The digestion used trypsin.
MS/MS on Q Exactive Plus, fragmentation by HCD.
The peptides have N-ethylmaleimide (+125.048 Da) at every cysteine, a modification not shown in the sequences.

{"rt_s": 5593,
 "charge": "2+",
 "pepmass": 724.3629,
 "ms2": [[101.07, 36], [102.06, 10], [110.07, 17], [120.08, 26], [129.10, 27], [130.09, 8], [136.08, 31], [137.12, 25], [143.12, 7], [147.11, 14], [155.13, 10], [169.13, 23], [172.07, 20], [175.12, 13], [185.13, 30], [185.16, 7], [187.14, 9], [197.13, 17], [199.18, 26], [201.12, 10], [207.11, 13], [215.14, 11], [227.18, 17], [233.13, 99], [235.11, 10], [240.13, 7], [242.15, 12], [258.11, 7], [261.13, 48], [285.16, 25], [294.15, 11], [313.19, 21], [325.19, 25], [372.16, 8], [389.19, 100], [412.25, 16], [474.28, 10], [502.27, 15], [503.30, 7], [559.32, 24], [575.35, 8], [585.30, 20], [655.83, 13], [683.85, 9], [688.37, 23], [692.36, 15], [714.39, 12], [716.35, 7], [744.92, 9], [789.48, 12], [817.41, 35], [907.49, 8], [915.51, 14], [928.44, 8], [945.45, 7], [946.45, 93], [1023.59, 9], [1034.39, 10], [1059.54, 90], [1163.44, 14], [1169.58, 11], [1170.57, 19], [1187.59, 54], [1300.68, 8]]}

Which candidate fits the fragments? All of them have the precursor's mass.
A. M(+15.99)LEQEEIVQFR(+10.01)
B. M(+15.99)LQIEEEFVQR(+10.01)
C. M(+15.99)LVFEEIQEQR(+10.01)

It's B: M(+15.99)LQIEEEFVQR(+10.01). The b and y ions that match come to 5 for A, 13 for B and 5 for C.

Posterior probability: 0.99
Peak labels: 185.13 y1; 313.19 y2; 412.25 y3; 559.32 y4; 688.37 y5; 817.41 y6; 946.45 y7; 1059.54 y8; 1187.59 y9; 1300.68 y10; 261.13 b2; 389.19 b3; 502.27 b4; 928.44 y7-18; 1169.58 y9-18; 1170.57 y9-17; 585.30 y9-18^2; 197.13 b2-64; 325.19 b3-64; 372.16 b3-17; 233.13 a2; 474.28 a4; 692.36 prec-64^2; 242.15 LQ internal; 101.07 immonium Q; 102.06 immonium E; 120.08 immonium F